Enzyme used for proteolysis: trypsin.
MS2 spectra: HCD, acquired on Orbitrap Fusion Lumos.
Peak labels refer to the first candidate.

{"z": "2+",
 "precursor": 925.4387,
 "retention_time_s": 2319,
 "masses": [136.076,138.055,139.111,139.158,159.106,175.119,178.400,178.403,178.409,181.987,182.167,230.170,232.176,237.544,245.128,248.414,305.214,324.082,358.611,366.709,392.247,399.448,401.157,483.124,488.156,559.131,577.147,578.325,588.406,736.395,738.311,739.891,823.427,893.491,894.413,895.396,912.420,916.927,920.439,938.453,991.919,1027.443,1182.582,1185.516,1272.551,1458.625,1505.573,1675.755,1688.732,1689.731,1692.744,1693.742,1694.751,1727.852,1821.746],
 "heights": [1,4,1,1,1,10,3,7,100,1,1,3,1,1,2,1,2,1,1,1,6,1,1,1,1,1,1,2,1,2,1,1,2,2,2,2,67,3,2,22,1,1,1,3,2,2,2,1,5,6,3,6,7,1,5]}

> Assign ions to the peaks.
y1 +R (175.119); y7 (912.420); y8 +D (1027.443); y10 +AS (1185.516); y11 +S (1272.551); y12 +W (1458.625); b1 +[TMTpro]-S (392.247); b2 +W (578.325); b4 +SA (736.395); b5 +S (823.427); b6 +D (938.453); b8 +PF (1182.582); b12 (1675.755); y7-H2O (894.413); y7-NH3 (895.396); b6-H2O (920.439); prec-NH3++ (916.927); internal-PF (245.128); internal-PFYTND (738.311); Y immonium (136.076); intact tag (305.214)

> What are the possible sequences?
[TMTpro]-SWSASDPFYTNDR, 99%

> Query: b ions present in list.
b1, b2, b4, b5, b6, b8 and b12.

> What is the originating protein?
Phospholipid-transporting ATPase IF (ATP11B, Q9Y2G3), residues 1152 to 1164.